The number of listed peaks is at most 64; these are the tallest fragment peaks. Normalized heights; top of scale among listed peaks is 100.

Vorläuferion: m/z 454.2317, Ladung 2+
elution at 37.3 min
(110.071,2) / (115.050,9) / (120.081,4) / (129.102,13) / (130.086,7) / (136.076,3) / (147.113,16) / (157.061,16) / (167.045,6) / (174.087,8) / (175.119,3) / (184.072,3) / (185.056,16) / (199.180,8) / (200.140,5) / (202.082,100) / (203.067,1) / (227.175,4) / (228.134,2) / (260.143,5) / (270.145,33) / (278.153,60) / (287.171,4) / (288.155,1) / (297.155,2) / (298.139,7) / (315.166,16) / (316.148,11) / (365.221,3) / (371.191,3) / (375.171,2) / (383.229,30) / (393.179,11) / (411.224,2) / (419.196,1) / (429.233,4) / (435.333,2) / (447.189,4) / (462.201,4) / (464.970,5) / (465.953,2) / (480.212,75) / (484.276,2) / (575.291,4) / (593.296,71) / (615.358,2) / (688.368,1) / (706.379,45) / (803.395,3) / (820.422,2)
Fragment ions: y1 147.113, y2 278.153, y3 393.179, y4 480.212, y5 593.296, y5²⁺ 297.155, y6 706.379, y7 820.422, b2 202.082, b3 315.166, y1-H2O 129.102, y1-NH3 130.086, y2-H2O 260.143, y3-H2O 375.171, y4-H2O 462.201, y5-H2O 575.291, y6-H2O 688.368, y7-NH3 803.395, b2-H2O 184.072, b2-NH3 185.056, b3-NH3 298.139, b4-NH3 411.224, a2 174.087, a3 287.171, internal-II-CO 199.180, internal-NI-CO 200.140, internal-SD 203.067, internal-II 227.175, internal-NI 228.134, internal-ISD 316.148, internal-IISD 429.233, internal-ISDM 447.189
Proposed peptides: {"SNIISDMK": "very strong"}
PTMs: none | Chemical formula: C37H66N10O14S | Matched intensity: 80% | Cleavages seen: 7 of 7

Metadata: Source organism: Homo sapiens. Fragmentation = HCD.